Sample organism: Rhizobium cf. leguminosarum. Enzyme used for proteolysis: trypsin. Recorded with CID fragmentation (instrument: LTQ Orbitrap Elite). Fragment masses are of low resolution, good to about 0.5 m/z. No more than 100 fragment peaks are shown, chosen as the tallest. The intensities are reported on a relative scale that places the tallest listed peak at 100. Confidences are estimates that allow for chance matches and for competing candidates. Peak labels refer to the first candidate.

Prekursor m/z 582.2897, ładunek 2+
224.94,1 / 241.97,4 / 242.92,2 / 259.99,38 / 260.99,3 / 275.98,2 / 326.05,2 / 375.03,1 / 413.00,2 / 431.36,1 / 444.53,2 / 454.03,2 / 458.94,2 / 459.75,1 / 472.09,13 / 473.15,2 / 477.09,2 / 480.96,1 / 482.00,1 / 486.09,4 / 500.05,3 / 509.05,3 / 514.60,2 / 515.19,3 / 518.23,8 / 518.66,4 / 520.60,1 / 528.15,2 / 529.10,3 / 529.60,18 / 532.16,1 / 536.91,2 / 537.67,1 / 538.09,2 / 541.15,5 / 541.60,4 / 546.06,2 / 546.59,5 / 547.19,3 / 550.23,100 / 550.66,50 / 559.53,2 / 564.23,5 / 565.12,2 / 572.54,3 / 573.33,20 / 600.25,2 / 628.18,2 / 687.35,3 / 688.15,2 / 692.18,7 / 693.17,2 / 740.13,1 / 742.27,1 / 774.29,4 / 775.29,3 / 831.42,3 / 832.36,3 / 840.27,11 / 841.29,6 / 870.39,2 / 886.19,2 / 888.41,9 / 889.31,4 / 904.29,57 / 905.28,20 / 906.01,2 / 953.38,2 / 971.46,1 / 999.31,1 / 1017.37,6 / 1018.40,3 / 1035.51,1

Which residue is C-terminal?
Residue: lysine (K).

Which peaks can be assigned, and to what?
y2 at 259.99, y4 at 472.09, y4 isotope at 473.15, b6 at 477.09, y10^2 at 518.23, b7-H2O at 546.06, b7 at 564.23, b7 isotope at 565.12, prec-H2O^2 at 573.33, y5 at 600.25, y6 at 687.35, y6 isotope at 688.15, b8 at 692.18, b8 isotope at 693.17, y7 at 774.29, y8 at 831.42, b10-H2O at 886.19, y9 at 888.41, y9 isotope at 889.31, b10 at 904.29, b10 isotope at 905.28

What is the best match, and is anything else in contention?
1) AGM(+15.99)GGSSKPDLK (confidence 99%)